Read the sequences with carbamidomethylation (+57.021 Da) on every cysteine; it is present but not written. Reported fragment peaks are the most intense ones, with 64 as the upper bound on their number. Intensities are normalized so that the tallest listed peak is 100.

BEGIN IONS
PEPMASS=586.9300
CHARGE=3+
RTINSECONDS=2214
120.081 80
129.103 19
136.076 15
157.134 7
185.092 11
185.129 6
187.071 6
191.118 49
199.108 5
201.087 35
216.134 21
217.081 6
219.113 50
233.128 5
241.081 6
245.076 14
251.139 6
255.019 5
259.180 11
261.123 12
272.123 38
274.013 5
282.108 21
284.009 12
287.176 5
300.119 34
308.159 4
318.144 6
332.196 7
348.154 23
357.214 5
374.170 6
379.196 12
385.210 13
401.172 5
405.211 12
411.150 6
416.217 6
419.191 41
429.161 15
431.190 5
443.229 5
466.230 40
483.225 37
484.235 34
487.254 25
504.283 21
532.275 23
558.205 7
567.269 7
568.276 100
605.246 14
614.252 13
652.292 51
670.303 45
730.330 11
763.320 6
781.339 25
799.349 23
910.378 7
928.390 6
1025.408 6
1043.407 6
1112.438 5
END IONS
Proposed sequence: FAEALPSDEEGESYSK (99%)
Mods: none; Elemental formula: C76H111N17O31; Theoretical neutral mass: 1757.7632 Da; Explained intensity: 73%; Organism: Homo sapiens; Measured neutral mass: 1757.768 Da; Residues the ladder does not order: F1-A2, P6-S7, G11-E12, Y14-K16
Assigned peaks: 199.108 -> y3++ +YSK; 484.235 -> y4 +S; 670.303 -> y6 +GE; 799.349 -> y7 +E; 928.390 -> y8 +E; 1043.407 -> y9 +D; 614.252 -> y11++ +PS; 219.113 -> b2 +FA; 348.154 -> b3 +E; 419.191 -> b4 +A; 532.275 -> b5 +L; 129.103 -> y1-H2O; 216.134 -> y2-H2O; 379.196 -> y3-H2O; 466.230 -> y4-H2O; 652.292 -> y6-H2O; 781.339 -> y7-H2O; 910.378 -> y8-H2O; 1025.408 -> y9-H2O; 1112.438 -> y10-H2O; 605.246 -> y11-H2O++; 191.118 -> a2; 504.283 -> a5; 157.134 -> AL-CO internal; 185.092 -> PS internal; 185.129 -> AL internal; 187.071 -> EG internal; 201.087 -> AE internal; 217.081 -> ES internal; 245.076 -> DE internal; 272.123 -> AEA internal; 282.108 -> PSD-H2O internal; 300.119 -> PSD internal; 385.210 -> AEAL internal; 429.161 -> PSDE internal; 558.205 -> PSDEE internal; 120.081 -> F immonium; 136.076 -> Y immonium

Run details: Organism of origin: Homo sapiens. Proteolytic enzyme: trypsin. The experiment used HCD for fragmentation.